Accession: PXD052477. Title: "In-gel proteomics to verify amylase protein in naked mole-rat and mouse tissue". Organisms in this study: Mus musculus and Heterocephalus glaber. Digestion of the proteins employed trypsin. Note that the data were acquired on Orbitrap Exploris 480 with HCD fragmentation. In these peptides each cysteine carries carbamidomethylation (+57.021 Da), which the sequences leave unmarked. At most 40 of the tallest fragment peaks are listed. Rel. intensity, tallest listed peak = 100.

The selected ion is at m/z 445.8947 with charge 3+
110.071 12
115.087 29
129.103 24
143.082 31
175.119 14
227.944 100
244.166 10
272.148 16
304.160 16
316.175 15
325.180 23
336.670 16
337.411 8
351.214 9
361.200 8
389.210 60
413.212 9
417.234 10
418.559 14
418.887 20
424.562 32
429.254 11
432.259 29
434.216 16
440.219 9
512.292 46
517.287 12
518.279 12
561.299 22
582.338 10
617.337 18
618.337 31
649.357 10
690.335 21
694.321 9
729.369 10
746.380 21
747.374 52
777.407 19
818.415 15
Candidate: M(ox)RLTQEEKER [0.99]
Calculated mass: 1334.6612 Da
Explained intensity: 26%
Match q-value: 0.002
Species: Heterocephalus glaber
Neutral mass: 1334.662 Da
Matched peaks: y1 +R 175.119, y2 +E 304.160, y3 +K 432.259, y4 +E 561.299, y5 +E 690.335, y6 +Q 818.415, b3 +M(ox)RL 417.234, b4 +T 518.279, y4-H2O++ 272.148, y5-H2O++ 336.670, b5-CH4SO 582.338, prec-CH4SO+++ 424.562, prec-NH3+++ 440.219